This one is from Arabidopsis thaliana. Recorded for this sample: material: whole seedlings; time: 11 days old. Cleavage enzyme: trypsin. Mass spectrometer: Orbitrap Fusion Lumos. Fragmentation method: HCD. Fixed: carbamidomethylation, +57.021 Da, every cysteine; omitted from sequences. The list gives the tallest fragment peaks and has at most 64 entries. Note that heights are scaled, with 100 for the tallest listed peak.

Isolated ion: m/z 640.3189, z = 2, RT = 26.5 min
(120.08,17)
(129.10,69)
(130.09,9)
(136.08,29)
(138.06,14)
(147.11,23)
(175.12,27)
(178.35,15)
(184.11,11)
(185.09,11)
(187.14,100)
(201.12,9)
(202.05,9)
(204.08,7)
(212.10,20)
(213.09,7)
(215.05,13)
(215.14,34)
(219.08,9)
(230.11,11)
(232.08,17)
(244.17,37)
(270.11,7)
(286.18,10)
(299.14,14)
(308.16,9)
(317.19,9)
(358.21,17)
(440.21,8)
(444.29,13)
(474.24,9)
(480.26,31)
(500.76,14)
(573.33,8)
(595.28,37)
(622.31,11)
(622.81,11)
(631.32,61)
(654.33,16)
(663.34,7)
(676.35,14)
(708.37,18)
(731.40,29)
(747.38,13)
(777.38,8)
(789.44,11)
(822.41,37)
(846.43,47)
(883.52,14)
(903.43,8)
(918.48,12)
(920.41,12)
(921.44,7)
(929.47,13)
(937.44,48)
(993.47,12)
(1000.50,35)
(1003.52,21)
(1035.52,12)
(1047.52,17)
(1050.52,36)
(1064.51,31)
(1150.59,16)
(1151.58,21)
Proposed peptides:
- QTIDNLDYAAR 99%
Modifications: none
Formula: C54H86N16O20
Monoisotopic mass: 1278.6204 Da
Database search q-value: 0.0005
Observed mass: 1278.623 Da
Order not shown by the fragments: none
Identified fragments: 631.32 precursor-H2O²⁺, 937.44 y8, 822.41 y7, 595.28 y5, 1050.52 y9, 480.26 y4, 136.08 imm Y, 175.12 y1, 1151.58 y10, 212.10 b2-H2O, 708.37 y6, 920.41 y8-NH3, 230.11 b2, 317.19 y3, 440.21 b4-H2O, 213.09 b2-NH3